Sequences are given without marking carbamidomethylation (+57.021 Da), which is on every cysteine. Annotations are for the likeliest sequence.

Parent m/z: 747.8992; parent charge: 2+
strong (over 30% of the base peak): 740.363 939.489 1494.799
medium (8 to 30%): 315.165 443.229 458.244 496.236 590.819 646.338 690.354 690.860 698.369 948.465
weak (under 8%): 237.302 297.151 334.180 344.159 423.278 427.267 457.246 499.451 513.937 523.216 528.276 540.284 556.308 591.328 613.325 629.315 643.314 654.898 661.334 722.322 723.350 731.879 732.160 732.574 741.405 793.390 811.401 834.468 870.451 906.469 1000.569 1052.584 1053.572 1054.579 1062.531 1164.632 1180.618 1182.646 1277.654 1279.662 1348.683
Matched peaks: b3-H2O = 297.151, b3 = 315.165, b4 = 443.229, y4 = 496.236, int(PFYD) = 523.216, b5 = 556.308, y10²⁺ = 590.819, y5 = 643.314, y11-NH3²⁺ = 646.338, y12²⁺ = 698.369, y6 = 740.363, b8-H2O = 834.468, y8 = 939.489, y9 = 1052.584, y10 = 1180.618, b11 = 1277.654, b12 = 1348.683, p = 1494.799
Best candidate: VSQQIAKPFYDAK, secure
Mods: none | Formula: C69H107N17O20 | Monoisotopic mass: 1493.7878 Da | Precursor error: -2.7 ppm | Matched intensity: 64% | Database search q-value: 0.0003 | Protein: Hydroxymethylglutaryl-CoA synthase (HMGS, P54873) | Protein positions: 301-313 | Species: Arabidopsis thaliana | Neutral mass: 1493.784 Da

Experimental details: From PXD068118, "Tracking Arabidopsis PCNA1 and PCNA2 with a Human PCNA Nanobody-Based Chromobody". The sample comes from Arabidopsis thaliana. Buds cross-linked with formaldehyde, nuclear extract sonicated, RFP-Trap magnetic agarose immunoprecipitation, Laemmli elution, methanol precipitation, DTT/iodoacetamide, trypsin digestion; nanoElute 2 with Aurora 25 cm C18 column, 70-min gradient, timsTOF Pro 2 DDA. Sample details: material: flower buds; genotype: pPCNA1-PCNA1-TagRFP expressing; treatment: pull-down with RFP-Trap; extract: formaldehyde cross-linked RFP-Trap immunoprecipitate. Digestion: trypsin. MS used: timsTOF Pro 2.